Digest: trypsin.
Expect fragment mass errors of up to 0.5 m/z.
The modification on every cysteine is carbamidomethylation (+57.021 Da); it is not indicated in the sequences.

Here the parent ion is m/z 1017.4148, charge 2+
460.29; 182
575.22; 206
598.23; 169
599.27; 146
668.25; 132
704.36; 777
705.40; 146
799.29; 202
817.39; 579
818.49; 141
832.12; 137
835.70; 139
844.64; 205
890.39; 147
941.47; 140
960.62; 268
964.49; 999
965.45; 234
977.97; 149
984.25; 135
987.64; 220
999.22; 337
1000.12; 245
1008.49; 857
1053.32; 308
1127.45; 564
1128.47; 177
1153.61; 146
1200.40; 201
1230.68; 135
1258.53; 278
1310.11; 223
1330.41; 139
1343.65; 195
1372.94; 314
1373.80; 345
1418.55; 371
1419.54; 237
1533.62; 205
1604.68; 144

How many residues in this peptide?
Length: 17 residues.

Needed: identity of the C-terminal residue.
Arginine, symbol R.

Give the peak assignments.
460.29 y4, 575.22 y5, 704.36 y6, 817.39 y7, 964.49 y8, 1127.45 y9, 1258.53 y10, 1418.55 y11, 1533.62 y12, 1604.68 y13, 1330.41 b11, 799.29 y7-H2O, 598.23 b6-H2O, 1053.32 b9-NH3, 1200.40 b10-NH3, 1008.49 prec-H2O²⁺, 705.40 y6 isotope, 818.49 y7 isotope, 965.45 y8 isotope, 1128.47 y9 isotope, 1419.54 y11 isotope

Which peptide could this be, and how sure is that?
QGDEADCMYFIEDGEVR
Match confidence: confident, 99%